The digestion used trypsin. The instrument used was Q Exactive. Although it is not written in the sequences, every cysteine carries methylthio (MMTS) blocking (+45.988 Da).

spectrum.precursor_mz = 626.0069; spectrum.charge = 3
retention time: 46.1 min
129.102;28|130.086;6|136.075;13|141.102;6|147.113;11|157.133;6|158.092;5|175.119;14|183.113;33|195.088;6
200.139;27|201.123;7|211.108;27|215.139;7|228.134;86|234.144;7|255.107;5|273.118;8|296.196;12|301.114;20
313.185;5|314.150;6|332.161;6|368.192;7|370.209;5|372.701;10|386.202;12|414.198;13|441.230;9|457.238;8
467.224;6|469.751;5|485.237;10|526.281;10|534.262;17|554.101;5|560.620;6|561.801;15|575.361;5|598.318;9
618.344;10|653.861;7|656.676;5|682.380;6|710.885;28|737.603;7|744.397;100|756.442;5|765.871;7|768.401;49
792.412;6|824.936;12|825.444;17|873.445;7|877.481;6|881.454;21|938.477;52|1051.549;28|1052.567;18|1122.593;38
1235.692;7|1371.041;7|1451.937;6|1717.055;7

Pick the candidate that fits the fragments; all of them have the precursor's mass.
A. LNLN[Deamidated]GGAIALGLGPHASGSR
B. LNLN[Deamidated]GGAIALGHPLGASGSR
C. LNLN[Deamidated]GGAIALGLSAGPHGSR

B fits best. Matched fragment ions of the b and y series: 18 for A, 20 for B and 18 for C.

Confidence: 99%
Peaks accounted for: 744.397 y8+, 228.134 b2+, 938.477 y10+, 768.401 y17++, 1122.593 y12+, 710.885 y16++, 1051.549 y11+, 200.139 a2+, 211.108 b2-NH3+, 881.454 y9+, 301.114 int N[Deamidated]GGA, 534.262 y6+, 825.444 b9+, 561.801 y12++, 175.119 y1+, 824.936 y18++, 618.344 y13++, 526.281 y11++, 372.701 y8++, 441.230 y9++, 273.118 int GASG, 1235.692 y13+, 873.445 y19-NH3++, 653.861 y14++, 682.380 y15++, 195.088 int GH, 313.185 int GAIA, 158.092 y1-NH3+